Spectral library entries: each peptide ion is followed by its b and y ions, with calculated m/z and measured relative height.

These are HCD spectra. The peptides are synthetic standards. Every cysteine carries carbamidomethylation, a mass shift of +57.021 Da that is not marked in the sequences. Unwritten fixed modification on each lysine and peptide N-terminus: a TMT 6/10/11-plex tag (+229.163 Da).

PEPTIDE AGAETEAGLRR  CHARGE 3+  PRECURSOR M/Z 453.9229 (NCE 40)
166.114|30 "y2^2"
175.119|999 "y1"
222.656|20 "y3^2"
251.166|80 "y4^2"
286.685|509 "y5^2"
301.207|140 "b1"
351.206|40 "y6^2"
358.229|400 "b2"
401.730|130 "y7^2"
429.266|879 "b3"
501.326|110 "y4"
501.770|20 "y9^2"
558.308|719 "b4"
572.363|120 "y5"
593.325|60 "b10^2"
659.356|260 "b5"
701.405|30 "y6"
788.399|160 "b6"
802.453|30 "y7"
916.457|60 "b8"

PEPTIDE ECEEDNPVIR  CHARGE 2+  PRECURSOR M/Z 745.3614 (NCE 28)
175.119|390 "y1"
288.203|30 "y2"
359.213|200 "b1"
484.324|130 "y4"
519.243|60 "b2"
598.367|999 "y5"
648.286|100 "b3"
713.394|110 "y6"
777.329|90 "b4"
842.437|70 "y7"
892.356|749 "b5"
971.479|30 "y8"
1006.398|230 "b6"
1131.510|70 "y9"
1202.520|80 "b8"
1315.604|60 "b9"

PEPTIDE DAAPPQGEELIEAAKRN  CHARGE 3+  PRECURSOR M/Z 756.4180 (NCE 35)
289.162|20 "y2"
345.197|290 "b1"
394.751|110 "y5^2"
416.234|350 "b2"
459.272|180 "y6^2"
487.271|999 "b3"
515.814|30 "y7^2"
572.356|80 "y8^2"
584.324|100 "b4"
636.877|70 "y9^2"
646.420|10 "y3"
717.457|30 "y4"
729.909|50 "y11^2"
788.494|70 "y5"
793.939|30 "y12^2"
809.435|90 "b6"
842.465|130 "y13^2"
866.457|30 "b7"
890.991|370 "y14^2"
917.537|90 "y6"
926.510|40 "y15^2"
962.029|50 "y16^2"
990.046|20 "b15^2"
995.500|30 "b8"
1030.621|60 "y7"
1124.542|60 "b9"
1143.705|20 "y8"
1237.626|20 "b10"
1272.747|20 "y9"
1458.811|30 "y11"
1479.753|10 "b12"
1683.923|20 "y13"
1780.975|10 "y14"

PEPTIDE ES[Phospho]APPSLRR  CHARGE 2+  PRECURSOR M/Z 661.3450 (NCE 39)
175.119|999 "y1"
331.220|200 "y2"
359.213|340 "b1"
363.224|20 "y6^2"
398.743|20 "y7^2"
526.211|40 "b2"
574.289|20 "b8^2"
597.248|20 "b3"
725.442|110 "y6"
796.479|70 "y7"

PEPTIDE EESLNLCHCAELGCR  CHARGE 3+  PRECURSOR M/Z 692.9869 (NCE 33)
175.119|260 "y1"
335.150|120 "y2"
359.213|80 "b1"
392.171|200 "y3"
488.255|140 "b2"
501.716|509 "y8^2"
505.255|290 "y4"
575.287|310 "b3"
581.731|220 "y9^2"
606.798|220 "b8^2"
634.298|230 "y5"
638.273|70 "y10^2"
686.813|210 "b9^2"
688.371|460 "b4"
695.295|60 "y11^2"
705.335|739 "y6"
722.332|150 "b10^2"
786.853|320 "b11^2"
802.414|999 "b5"
865.365|959 "y7"
915.498|509 "b6"
951.921|50 "b14^2"
1002.424|559 "y8"
1075.529|360 "b7"
1162.455|210 "y9"

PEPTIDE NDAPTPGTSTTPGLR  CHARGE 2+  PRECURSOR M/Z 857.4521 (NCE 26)
175.119|100 "y1"
344.213|110 "b1"
345.224|20 "y3"
442.277|120 "y4"
459.240|999 "b2"
530.277|569 "b3"
543.325|40 "y5"
592.817|50 "y12^2"
627.330|30 "b4"
644.373|20 "y6"
728.378|280 "b5"
731.405|30 "y7"
825.430|160 "b6"
832.452|10 "y8"
882.452|20 "b7"
889.474|20 "y9"
983.500|40 "b8"
986.527|250 "y10"
1070.532|10 "b9"
1087.574|20 "y11"
1171.579|40 "b10"
1184.627|549 "y12"
1255.664|659 "y13"
1272.627|140 "b11"
1370.691|70 "y14"
1426.701|10 "b13"
1539.785|60 "b14"

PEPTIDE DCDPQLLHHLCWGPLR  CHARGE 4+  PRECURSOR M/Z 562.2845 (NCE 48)
175.119|290 "y1"
193.132|10 "y3^2"
288.203|30 "y2"
345.197|360 "b1"
385.256|90 "y3"
442.277|230 "y4"
505.228|260 "b2"
519.769|80 "y8^2"
588.298|30 "y9^2"
620.255|999 "b3"
628.357|150 "y5"
717.307|30 "b4"
788.387|220 "y6"
845.366|70 "b5"
901.471|220 "y7"
958.450|20 "b6"
1038.530|160 "y8"
1071.534|20 "b7"
1175.589|30 "y9"

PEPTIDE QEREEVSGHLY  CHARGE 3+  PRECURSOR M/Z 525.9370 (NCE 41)
182.081|100 "y1"
295.165|40 "y2"
322.190|30 "b3^2"
358.229|60 "b1"
386.711|30 "b4^2"
451.232|280 "b5^2"
487.271|90 "b2"
500.767|80 "b6^2"
544.283|370 "b7^2"
572.793|999 "b8^2"
641.323|80 "b9^2"
643.372|20 "b3"
901.458|60 "b5"
1087.558|40 "b7"
1144.580|250 "b8"

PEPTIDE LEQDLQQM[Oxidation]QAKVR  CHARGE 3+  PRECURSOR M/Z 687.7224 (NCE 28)
175.119|500 "y1"
343.254|250 "b1"
673.892|999 "y9^2"
715.382|999 "b4"
828.466|250 "b5"

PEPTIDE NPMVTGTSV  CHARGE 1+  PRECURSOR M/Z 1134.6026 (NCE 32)
205.118|10 "y2"
344.213|999 "b1"
441.266|200 "b2"
464.235|40 "y5"
563.304|30 "y6"
572.306|819 "b3"
671.375|759 "b4"
772.422|300 "b5"
791.397|180 "y8"
829.444|160 "b6"
930.492|200 "b7"
1017.524|70 "b8"

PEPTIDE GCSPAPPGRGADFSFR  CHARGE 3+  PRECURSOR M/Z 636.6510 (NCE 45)
175.119|849 "y1"
287.192|170 "b1"
322.187|90 "y2"
400.190|20 "y7^2"
409.219|60 "y3"
447.222|400 "b2"
534.254|999 "b3"
555.278|80 "y10^2"
556.288|669 "y4"
603.804|60 "y11^2"
631.307|70 "b4"
671.315|40 "y5"
676.833|280 "b12^2"
687.849|30 "y13^2"
702.344|470 "b5"
742.352|50 "y6"
799.373|200 "y7"
867.417|50 "b15^2"
953.471|50 "b8"